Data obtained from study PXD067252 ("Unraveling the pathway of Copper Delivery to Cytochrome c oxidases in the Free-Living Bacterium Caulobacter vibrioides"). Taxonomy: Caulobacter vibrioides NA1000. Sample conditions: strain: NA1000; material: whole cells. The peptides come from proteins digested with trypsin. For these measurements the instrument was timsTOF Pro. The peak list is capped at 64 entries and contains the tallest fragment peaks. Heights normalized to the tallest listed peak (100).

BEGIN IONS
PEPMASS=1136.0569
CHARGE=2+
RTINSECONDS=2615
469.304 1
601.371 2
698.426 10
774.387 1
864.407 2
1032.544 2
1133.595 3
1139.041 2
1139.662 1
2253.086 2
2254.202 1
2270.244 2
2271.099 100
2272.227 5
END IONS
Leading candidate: YTYWLHYAEGSAMPPLLMK, 0.60; something else, 0.40
Observed mass: 2270.099 Da
Fragment ions: 601.371 y5, 698.426 y6, 864.407 b6, 2271.099 parent